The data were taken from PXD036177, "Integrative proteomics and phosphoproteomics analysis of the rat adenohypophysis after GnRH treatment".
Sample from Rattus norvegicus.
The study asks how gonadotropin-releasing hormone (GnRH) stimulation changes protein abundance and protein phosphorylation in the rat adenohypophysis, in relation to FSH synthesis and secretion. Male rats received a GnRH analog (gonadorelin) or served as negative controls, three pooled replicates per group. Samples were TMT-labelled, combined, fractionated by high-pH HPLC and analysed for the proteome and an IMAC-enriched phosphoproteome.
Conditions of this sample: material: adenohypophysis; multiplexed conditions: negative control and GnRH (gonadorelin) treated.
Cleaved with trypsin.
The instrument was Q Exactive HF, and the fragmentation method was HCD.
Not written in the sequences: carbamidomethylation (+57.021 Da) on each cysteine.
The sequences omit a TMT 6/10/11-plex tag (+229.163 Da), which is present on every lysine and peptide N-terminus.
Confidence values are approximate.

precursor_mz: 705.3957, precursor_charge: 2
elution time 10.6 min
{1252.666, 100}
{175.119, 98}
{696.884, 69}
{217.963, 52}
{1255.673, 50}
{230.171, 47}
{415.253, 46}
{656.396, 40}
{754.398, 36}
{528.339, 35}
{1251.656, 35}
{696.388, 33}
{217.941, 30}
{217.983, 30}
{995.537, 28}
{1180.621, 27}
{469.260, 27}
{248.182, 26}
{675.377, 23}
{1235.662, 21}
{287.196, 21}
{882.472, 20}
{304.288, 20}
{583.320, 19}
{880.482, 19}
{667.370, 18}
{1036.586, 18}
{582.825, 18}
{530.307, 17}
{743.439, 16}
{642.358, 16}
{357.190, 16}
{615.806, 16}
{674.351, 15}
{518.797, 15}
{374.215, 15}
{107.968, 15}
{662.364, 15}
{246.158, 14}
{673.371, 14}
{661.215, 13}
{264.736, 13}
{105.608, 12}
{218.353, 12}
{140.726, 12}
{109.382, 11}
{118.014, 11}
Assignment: GQLQSHGVQAR
Reliability: 0.99
Not ruled out: none
Modified residues: only the fixed ones; Chemical formula: C56[13C]4H101N20[15N]O18; Precursor mass error: +2.2 ppm; Share of listed intensity explained: 54%; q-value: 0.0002; Protein's organism: Rattus norvegicus; Neutral mass: 1408.777 Da; Stretches of unproven order: none
Interpreted peaks: 175.119 (y1) | 696.884 (p-NH3²⁺) | 230.171 (intact tag) | 415.253 (b2) | 656.396 (b4) | 754.398 (y7) | 528.339 (b3) | 696.388 (p-H2O²⁺) | 995.537 (y9) | 469.260 (b7²⁺) | 1235.662 (b10) | 287.196 (b1) | 882.472 (y8) | 880.482 (b6) | 667.370 (y6) | 1036.586 (b8) | 582.825 (b9²⁺) | 530.307 (y5) | 743.439 (b5) | 357.190 (y3-NH3) | 518.797 (b8²⁺) | 374.215 (y3) | 246.158 (y2)